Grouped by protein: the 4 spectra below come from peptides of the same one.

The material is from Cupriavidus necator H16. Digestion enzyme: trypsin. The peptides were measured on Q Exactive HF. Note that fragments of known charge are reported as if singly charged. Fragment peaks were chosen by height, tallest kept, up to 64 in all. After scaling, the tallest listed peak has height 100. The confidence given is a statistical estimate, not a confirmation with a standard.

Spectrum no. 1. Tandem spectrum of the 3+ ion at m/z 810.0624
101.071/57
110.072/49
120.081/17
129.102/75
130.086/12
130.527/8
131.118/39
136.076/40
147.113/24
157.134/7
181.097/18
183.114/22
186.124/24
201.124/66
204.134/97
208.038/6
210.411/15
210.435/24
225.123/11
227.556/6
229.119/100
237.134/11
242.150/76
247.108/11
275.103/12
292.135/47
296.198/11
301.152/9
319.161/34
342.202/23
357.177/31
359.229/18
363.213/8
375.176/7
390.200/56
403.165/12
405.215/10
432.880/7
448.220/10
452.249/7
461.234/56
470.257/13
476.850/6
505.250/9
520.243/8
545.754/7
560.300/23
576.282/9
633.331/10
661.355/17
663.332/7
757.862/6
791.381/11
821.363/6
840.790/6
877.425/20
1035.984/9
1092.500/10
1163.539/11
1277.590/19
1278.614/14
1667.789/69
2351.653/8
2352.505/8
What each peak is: imm. Q (101.071), imm. H (110.072), y1-H2O (129.102), y1-NH3 (130.086), imm. Y (136.076), y1 (147.113), y2-H2O (186.124), a2 (201.124), y2 (204.134), b2 (229.119), int HV (237.134), int LQ (242.150), y3-H2O (301.152), y3 (319.161), b3 (342.202), int DLQ (357.177), y4 (390.200), int LQY (405.215), b4-H2O (452.249), y5 (461.234), b4 (470.257), int PGHVN (505.250), int DLQY (520.243), y6 (560.300), b5 (633.331), y7 (661.355), y9 (877.425), y11 (1092.500), y12 (1163.539), y13 (1277.590), y17 (1667.789)
Top hit: LDLQYQPGHVNASQSETVAADGK
ID confidence: 99%

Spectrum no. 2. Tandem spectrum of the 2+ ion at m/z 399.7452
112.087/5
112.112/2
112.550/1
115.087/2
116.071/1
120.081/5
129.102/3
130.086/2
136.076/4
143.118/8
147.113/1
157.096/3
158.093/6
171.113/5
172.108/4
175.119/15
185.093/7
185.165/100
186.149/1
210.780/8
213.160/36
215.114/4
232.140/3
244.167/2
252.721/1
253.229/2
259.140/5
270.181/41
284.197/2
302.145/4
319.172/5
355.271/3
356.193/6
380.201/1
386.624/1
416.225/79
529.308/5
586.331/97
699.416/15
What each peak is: imm. R-NH3 (112.087), int LG-CO (143.118), int PS-CO (157.096), y1-NH3 (158.093), int LG (171.113), y1 (175.119), int PS (185.093), a2 (185.165), b2 (213.160), y2-NH3 (215.114), y2 (232.140), b3 (270.181), int LGL (284.197), y3-NH3 (302.145), y3 (319.172), y4 (416.225), y5 (529.308), y6 (586.331), y7 (699.416)
Top hit: VLGLPSGR
ID confidence: 99%

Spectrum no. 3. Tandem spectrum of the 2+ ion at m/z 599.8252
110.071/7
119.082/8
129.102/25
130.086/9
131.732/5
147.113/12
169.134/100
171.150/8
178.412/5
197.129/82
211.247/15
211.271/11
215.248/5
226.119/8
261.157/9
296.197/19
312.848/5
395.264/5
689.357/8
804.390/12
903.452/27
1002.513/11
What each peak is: y1-H2O (129.102), y1-NH3 (130.086), y1 (147.113), a2 (169.134), b2 (197.129), y2 (261.157), b3 (296.197), b4 (395.264), y7 (689.357), y8 (804.390), y9 (903.452), y10 (1002.513)
Top hit: VPVVDGTQAANK
ID confidence: 99%

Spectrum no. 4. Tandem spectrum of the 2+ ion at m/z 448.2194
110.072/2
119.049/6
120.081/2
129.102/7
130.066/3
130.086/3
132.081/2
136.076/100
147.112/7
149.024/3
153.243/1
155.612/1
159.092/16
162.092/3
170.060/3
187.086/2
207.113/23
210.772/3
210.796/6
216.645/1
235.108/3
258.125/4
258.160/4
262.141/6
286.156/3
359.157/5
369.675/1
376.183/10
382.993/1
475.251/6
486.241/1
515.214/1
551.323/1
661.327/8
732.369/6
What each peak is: y1-H2O (129.102), y1-NH3 (130.086), imm. Y (136.076), y1 (147.112), imm. W (159.092), a2 (207.113), b2 (235.108), int AW (258.125), int WV-CO (258.160), y2 (262.141), int WV (286.156), y3-NH3 (359.157), y3 (376.183), y4 (475.251), y5 (661.327), y6 (732.369)
Top hit: YAWVNDK
ID confidence: 99%

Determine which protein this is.
Nitrous-oxide reductase (nosZ, Q59105).

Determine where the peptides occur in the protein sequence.
VLGLPSGR (89-96), YAWVNDK (153-159), VPVVDGTQAANK (313-324), LDLQYQPGHVNASQSETVAADGK (441-463).

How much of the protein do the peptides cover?
Together they cover 50 out of 643 residues (8%).